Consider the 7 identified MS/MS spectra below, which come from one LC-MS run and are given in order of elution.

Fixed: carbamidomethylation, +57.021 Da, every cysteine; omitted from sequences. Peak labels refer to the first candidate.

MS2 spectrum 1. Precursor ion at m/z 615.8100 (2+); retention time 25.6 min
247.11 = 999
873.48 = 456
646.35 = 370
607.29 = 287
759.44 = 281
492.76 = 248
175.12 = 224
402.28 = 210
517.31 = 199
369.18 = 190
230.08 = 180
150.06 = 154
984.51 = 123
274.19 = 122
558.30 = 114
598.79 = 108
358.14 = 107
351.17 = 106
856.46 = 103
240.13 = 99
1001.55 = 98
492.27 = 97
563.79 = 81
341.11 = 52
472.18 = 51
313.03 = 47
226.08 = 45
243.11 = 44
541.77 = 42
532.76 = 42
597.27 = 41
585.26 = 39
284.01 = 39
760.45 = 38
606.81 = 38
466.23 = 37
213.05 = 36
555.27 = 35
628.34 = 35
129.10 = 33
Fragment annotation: 175.12: y1, 213.05: b2-NH3, 230.08: b2, 243.11: internal-NQ, 274.19: y2, 341.11: b3-NH3, 358.14: b3, 402.28: y3, 472.18: b4, 492.27: y8-H2O++, 492.76: y8-NH3++, 517.31: y4, 558.30: y9++, 585.26: b5, 606.81: p-H2O++, 607.29: p-NH3++, 628.34: y5-H2O, 646.35: y5, 759.44: y6, 856.46: y7-NH3, 873.48: y7, 984.51: y8-NH3, 1001.55: y8
Top candidate: DNQNLEDKVR
P(correct): 0.99
Mods: none | Theoretical neutral mass: 1229.6000 Da | Organism: Homo sapiens | Order taken from the database: none

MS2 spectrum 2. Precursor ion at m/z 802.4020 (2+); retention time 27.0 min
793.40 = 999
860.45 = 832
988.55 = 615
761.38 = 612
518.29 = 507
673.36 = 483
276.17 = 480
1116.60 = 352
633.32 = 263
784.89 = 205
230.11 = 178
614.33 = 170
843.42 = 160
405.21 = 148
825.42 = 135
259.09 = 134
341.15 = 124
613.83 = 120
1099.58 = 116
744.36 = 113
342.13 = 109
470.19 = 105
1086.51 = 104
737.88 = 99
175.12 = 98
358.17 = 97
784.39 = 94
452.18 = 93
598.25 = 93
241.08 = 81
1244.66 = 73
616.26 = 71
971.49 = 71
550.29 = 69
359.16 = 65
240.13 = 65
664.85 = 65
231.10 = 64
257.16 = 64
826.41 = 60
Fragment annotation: 175.12: y1, 230.11: internal-TQ, 231.10: a2, 241.08: b2-H2O, 257.16: internal-QK, 259.09: b2, 276.17: y2, 341.15: internal-ETQ-H2O, 342.13: b3-H2O, 358.17: internal-TQQ, 359.16: internal-ETQ, 405.21: y3, 470.19: b4-H2O, 518.29: y4, 550.29: y9-NH3++, 598.25: b5-H2O, 613.83: y10-H2O++, 614.33: y10-NH3++, 616.26: b5, 633.32: y5, 664.85: y11-NH3++, 673.36: y11++, 737.88: y12++, 744.36: b6, 761.38: y6, 793.40: p-H2O++, 825.42: b7-H2O, 843.42: b7, 860.45: y7, 988.55: y8, 1086.51: b9, 1099.58: y9-NH3, 1116.60: y9, 1244.66: y10
Top candidate: EETQQKVQDLETR
P(correct): 0.99
Mods: none | Theoretical neutral mass: 1602.7849 Da | Organism: Homo sapiens | Order taken from the database: none

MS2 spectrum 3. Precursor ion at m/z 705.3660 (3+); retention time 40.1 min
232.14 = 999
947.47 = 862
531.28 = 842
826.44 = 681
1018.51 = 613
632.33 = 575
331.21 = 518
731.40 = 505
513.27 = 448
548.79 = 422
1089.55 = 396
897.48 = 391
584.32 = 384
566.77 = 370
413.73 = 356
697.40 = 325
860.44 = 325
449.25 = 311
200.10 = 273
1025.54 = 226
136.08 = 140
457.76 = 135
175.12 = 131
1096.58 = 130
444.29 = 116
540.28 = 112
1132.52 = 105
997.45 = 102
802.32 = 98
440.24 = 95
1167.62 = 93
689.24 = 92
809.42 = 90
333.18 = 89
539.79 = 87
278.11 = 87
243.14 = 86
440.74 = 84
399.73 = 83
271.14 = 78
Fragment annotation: 200.10: internal-AQ, 243.14: internal-EL, 271.14: internal-AQA, 333.18: y3, 413.73: b7++, 440.24: b8-H2O++, 449.25: b8++, 513.27: b9++, 531.28: y5, 539.79: b10-H2O++, 540.28: b10-NH3++, 548.79: b10++, 584.32: b5, 632.33: y6, 697.40: b6, 731.40: y7, 809.42: b7-NH3, 826.44: b7, 860.44: y8, 897.48: b8, 947.47: y9, 1018.51: y10, 1025.54: b9, 1089.55: y11, 1096.58: b10, 1167.62: b11
Top candidate: QRVAELEAQAASEVTPTGEK
P(correct): 0.99
Mods: none | Theoretical neutral mass: 2113.0651 Da | Organism: Homo sapiens | Order taken from the database: Q1-E5, P16-T17, G18-K20

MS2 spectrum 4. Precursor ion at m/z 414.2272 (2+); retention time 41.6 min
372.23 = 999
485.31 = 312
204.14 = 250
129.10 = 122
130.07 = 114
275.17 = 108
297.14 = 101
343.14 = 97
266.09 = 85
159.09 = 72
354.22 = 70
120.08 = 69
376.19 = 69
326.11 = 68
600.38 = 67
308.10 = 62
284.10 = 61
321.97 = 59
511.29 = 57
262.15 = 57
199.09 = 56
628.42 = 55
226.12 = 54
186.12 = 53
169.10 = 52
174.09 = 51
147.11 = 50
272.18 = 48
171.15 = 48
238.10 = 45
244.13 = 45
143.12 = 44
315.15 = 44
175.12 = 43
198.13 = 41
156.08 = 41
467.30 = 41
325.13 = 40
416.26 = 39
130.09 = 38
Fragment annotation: 129.10: y1-H2O, 130.09: y1-NH3, 147.11: y1, 159.09: W immonium, 169.10: internal-PA, 186.12: y2-H2O, 204.14: y2, 226.12: internal-PAG, 275.17: y3, 315.15: a2, 325.13: b2-H2O, 326.11: b2-NH3, 343.14: b2, 354.22: y4-H2O, 372.23: y4, 485.31: y5
Top candidate: (ac)-NWIPAGK
P(correct): 0.99
Mods: acetylation on the N-terminus | Theoretical neutral mass: 826.4337 Da | Organism: Homo sapiens | Order taken from the database: N1-W2

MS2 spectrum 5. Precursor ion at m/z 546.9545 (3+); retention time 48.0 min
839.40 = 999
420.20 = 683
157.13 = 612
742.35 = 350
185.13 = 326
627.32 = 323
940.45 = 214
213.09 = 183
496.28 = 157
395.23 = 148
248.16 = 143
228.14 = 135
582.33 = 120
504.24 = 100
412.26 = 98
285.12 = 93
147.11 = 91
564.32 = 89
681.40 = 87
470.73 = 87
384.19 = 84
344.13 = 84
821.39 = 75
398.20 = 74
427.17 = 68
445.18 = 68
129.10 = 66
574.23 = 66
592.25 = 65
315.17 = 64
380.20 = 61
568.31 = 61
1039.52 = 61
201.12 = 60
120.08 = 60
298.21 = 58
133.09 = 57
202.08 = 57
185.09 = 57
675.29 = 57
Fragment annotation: 120.08: F immonium, 129.10: y1-H2O, 147.11: y1, 157.13: a2, 185.09: internal-PN(deam)-CO, 185.13: b2, 201.12: internal-TV, 202.08: internal-NS, 213.09: internal-PN(deam), 228.14: internal-IN, 248.16: y2, 298.21: b3, 315.17: internal-INS, 344.13: internal-PN(deam)M, 395.23: y3, 412.26: b4, 420.20: y7++, 445.18: internal-TPN(deam)M, 470.73: y8++, 496.28: y4, 582.33: b6-H2O, 592.25: internal-PN(deam)MTF, 627.32: y5, 681.40: b7-H2O, 742.35: y6, 821.39: y7-H2O, 839.40: y7, 940.45: y8, 1039.52: y9
Top candidate: AIINSTVTPN(deam)MTFTK
P(correct): 0.99
Mods: deamidation on N10 | Theoretical neutral mass: 1637.8335 Da | Organism: Homo sapiens | Order taken from the database: A1-I2, S5-T6

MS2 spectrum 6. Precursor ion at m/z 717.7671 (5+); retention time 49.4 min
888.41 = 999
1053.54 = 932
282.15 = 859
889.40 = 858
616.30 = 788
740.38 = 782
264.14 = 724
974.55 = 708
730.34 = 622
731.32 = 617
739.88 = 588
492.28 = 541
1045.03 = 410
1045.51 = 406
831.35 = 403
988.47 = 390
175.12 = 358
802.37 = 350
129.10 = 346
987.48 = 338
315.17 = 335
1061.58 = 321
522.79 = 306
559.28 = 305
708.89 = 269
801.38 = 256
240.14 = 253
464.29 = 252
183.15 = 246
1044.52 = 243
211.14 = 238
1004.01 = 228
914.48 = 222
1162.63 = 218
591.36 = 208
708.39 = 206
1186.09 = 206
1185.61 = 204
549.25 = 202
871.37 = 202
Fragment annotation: 129.10: y1-H2O, 240.14: b2-H2O, 264.14: internal-PPS-H2O, 282.15: internal-PPS, 492.28: internal-PPSPL, 559.28: y5, 591.36: internal-PPSPLV, 616.30: y6, 730.34: y7, 739.88: y15++, 740.38: y15++ iso1, 801.38: y8, 831.35: b8, 871.37: y9-NH3, 888.41: y9, 987.48: y10, 1004.01: b20++, 1044.52: b21-H2O++, 1045.03: b21-NH3++, 1053.54: b21++, 1185.61: b24-NH3++
Top candidate: EKSQDGGELTSPALGLASHQVPPSPLVSANGPGEEK as its M+1 isotope
P(correct): 0.90
Mods: none | Theoretical neutral mass: 3582.7802 Da | Organism: Homo sapiens | Order taken from the database: E1-E8, L9-Q20, P22-L26, P32-K36

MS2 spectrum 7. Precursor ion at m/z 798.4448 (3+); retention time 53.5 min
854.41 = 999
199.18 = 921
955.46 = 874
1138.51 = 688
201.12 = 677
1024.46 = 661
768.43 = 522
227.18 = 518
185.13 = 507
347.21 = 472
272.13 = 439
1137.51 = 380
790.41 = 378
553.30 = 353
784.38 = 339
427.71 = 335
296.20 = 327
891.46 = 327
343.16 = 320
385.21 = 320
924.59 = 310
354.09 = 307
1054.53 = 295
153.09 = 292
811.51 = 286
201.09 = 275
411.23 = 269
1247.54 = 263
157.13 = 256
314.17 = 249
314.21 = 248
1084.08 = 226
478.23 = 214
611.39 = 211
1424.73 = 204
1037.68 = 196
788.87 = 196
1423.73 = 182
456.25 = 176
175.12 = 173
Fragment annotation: 157.13: internal-AI-CO, 185.13: internal-AI, 199.18: a2, 201.12: internal-IS, 227.18: b2, 296.20: b3-H2O, 314.21: b3, 427.71: y7++, 478.23: y8++, 790.41: y7-CH4SO, 811.51: b9, 854.41: y7, 891.46: y8-CH4SO, 924.59: b10, 955.46: y8, 1037.68: b11, 1054.53: y9, 1084.08: y21++
Top candidate: IISIGGAKAIINSTVTPNM(ox)TFTK
P(correct): 0.90
Mods: oxidation on M19 | Theoretical neutral mass: 2392.3036 Da | Organism: Homo sapiens | Order taken from the database: I4-A9, N12-T14, P17-K23

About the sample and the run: The sample comes from Homo sapiens. The digest was prepared with trypsin. Fragmentation: HCD.